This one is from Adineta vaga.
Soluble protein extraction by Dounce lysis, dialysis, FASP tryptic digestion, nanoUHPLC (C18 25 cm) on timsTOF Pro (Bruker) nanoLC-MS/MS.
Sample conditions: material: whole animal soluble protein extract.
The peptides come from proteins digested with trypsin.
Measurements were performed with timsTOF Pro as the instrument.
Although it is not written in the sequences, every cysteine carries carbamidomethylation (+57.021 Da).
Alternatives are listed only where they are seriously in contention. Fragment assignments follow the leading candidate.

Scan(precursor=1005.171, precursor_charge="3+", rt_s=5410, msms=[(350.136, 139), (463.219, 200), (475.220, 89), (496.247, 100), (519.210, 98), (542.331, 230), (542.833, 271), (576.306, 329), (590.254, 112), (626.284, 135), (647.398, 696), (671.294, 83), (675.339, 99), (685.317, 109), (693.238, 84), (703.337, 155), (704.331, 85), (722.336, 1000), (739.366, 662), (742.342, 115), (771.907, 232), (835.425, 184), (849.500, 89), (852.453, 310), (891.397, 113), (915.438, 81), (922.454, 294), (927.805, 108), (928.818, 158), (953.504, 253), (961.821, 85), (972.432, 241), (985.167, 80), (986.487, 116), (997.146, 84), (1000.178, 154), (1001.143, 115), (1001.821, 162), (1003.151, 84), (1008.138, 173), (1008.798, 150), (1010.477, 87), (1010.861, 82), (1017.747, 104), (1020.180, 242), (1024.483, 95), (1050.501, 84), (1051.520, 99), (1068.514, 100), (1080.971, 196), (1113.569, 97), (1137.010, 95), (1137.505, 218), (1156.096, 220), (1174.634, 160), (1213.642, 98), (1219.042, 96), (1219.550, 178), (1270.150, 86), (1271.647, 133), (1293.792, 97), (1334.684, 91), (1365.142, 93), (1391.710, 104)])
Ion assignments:
* 542.331 = y10(2+)
* 1293.792 = y12 +PL
* 647.398 = y12(2+)
* 1156.096 = y21(2+)
* 1270.150 = y23(2+) +DL
* 1334.684 = y24(2+) +E
* 475.220 = b4
* 590.254 = b5 +D
* 703.337 = b6 +L
* 891.397 = b8 +GM
* 685.317 = b6-18
* 742.342 = b7-18
* 675.339 = a6
* 542.833 = y10(2+) M+1
Top hit: TMLEDLGMDEEEDVIPLPNVNSAILKK (0.90)
Modifications: none
Calculated mass: 3012.5035 Da
Backbone bonds with an ion: 7 of 26
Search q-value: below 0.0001
Order not shown by the fragments: T1-L3, G7-M8, D9-I15, P16-L17, P18-K27